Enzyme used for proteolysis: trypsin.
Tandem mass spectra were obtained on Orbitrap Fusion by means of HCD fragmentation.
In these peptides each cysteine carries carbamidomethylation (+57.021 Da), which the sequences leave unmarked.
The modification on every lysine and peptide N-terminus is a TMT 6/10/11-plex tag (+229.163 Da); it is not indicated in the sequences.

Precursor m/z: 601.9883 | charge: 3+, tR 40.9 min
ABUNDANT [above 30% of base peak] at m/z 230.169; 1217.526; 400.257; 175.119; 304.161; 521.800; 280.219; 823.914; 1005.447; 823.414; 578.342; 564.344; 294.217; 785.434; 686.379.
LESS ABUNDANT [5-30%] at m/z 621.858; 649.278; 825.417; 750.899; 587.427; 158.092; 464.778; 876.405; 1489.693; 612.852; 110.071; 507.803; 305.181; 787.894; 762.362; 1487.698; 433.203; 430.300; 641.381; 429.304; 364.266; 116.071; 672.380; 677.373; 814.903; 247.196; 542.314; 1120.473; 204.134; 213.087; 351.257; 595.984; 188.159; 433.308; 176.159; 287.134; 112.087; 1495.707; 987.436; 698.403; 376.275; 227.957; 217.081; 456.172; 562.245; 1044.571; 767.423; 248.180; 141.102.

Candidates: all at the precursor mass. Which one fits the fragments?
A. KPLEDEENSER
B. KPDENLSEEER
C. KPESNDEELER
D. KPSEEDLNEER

Chosen: B (KPDENLSEEER). In terms of matched b and y ions, the counts are 7 for A, 19 for B, 8 for C and 9 for D.

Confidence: 99%
Fragment assignments: 112.09 imm R-NH3, 158.09 y1-NH3, 175.12 y1, 213.09 PD internal, 217.08 SE internal, 230.17 cleaved tag, 287.13 y2-NH3, 294.22 b1^2+, 304.16 y2, 400.26 b3^2+, 433.20 y3, 456.17 PDEN internal, 464.78 b4^2+, 521.80 b5^2+, 562.25 y4, 578.34 b6^2+, 587.43 b1, 595.98 parent-H2O^3+, 612.85 b7-H2O^2+, 621.86 b7^2+, 649.28 y5, 677.37 b8-H2O^2+, 686.38 b8^2+, 750.90 b9^2+, 762.36 y6, 876.41 y7, 987.44 y8-H2O, 1005.45 y8, 1120.47 y9, 1217.53 y10